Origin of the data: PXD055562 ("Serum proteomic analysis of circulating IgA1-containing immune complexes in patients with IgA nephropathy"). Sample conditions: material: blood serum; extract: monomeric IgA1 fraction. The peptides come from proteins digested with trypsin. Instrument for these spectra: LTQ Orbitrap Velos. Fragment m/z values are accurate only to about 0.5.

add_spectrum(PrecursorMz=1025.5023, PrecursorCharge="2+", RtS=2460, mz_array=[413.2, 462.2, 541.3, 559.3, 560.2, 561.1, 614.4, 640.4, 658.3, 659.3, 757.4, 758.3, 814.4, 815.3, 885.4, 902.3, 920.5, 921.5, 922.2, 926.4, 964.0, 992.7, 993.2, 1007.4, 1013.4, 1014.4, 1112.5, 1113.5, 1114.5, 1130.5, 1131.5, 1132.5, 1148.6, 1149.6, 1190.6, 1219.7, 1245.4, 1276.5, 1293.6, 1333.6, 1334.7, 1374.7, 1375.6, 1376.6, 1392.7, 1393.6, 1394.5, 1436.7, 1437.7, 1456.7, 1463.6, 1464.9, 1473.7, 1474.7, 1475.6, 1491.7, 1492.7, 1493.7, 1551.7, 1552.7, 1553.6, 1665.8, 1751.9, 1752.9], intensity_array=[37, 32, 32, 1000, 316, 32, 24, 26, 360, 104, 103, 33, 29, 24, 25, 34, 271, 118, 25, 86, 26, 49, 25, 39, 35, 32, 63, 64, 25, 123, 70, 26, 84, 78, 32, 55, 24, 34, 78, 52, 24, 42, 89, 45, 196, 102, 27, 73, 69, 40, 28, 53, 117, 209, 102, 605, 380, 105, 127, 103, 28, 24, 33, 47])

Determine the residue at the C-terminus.
Lysine (K).

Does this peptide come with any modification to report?
Nope.

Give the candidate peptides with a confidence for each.
#1 LGQSLDCNAEVYVVPWEK (prob. 99%)

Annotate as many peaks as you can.
m/z 462.2: y3
m/z 541.3: y4-H2O
m/z 559.3: y4
m/z 560.2: y4 M+1
m/z 614.4: b6
m/z 640.4: y5-H2O
m/z 658.3: y5
m/z 659.3: y5 M+1
m/z 757.4: y6
m/z 758.3: y6 M+1
m/z 814.4: b8-NH3
m/z 885.4: b9-NH3
m/z 902.3: b9
m/z 920.5: y7
m/z 921.5: y7 M+1
m/z 1013.4: b10-H2O
m/z 1112.5: b11-H2O
m/z 1113.5: b11-NH3
m/z 1114.5: b11-NH3 M+1
m/z 1130.5: b11
m/z 1148.6: y9
m/z 1219.7: y10
m/z 1276.5: b12-NH3
m/z 1293.6: b12
m/z 1333.6: y11
m/z 1334.7: y11 M+1
m/z 1374.7: b13-H2O
m/z 1375.6: b13-NH3
m/z 1376.6: b13-NH3 M+1
m/z 1392.7: b13
m/z 1393.6: b13 M+1
m/z 1436.7: y12
m/z 1437.7: y12 M+1
m/z 1473.7: b14-H2O
m/z 1474.7: b14-NH3
m/z 1475.6: b14-NH3 M+1
m/z 1491.7: b14
m/z 1492.7: b14 M+1
m/z 1551.7: y13
m/z 1552.7: y13 M+1
m/z 1751.9: y15

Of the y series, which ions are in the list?
y3, y4, y5, y6, y7, y9, y10, y11, y12, y13 and y15.